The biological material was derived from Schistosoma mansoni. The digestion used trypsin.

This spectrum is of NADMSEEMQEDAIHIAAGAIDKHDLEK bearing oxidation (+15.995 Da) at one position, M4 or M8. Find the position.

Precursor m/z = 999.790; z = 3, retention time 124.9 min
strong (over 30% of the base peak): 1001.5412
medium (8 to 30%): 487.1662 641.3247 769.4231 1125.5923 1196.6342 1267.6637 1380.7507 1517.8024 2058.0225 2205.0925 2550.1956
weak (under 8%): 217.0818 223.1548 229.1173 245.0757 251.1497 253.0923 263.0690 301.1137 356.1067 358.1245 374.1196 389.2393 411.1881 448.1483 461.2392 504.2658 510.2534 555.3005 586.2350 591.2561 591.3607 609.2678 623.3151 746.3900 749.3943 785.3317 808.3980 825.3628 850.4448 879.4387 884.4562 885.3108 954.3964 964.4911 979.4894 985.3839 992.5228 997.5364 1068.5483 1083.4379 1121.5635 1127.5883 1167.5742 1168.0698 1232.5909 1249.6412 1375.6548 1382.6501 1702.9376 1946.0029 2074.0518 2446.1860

The site is M4, that is, NADM[Oxidation]SEEMQEDAIHIAAGAIDKHDLEK. y(21)++ at 1167.5742, y(20) at 2205.0925 and y(23) at 2550.1956: consistent with M4, not with M8.

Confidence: 99%
Fragment annotation: 217.0818 internal SE; 223.1548 internal IH-CO; 229.1173 internal ID; 245.0757 internal ED; 251.1497 internal IH; 253.0923 internal HD; 263.0690 internal DM[Oxidation]; 301.1137 b(3); 389.2393 y(3); 448.1483 b(4); 504.2658 y(4); 623.3151 y(5)-H2O; 641.3247 y(5); 769.4231 y(6); 884.4562 y(7); 964.4911 y(18)-H2O++; 997.5364 y(8); 1125.5923 y(10); 1167.5742 y(21)++; 1168.0698 y(21)++ isotope; 1196.6342 y(11); 1249.6412 y(12)-H2O; 1267.6637 y(12); 1380.7507 y(13); 1517.8024 y(14); 1946.0029 y(18); 2074.0518 y(19); 2205.0925 y(20); 2446.1860 y(22)-NH3; 2550.1956 y(23)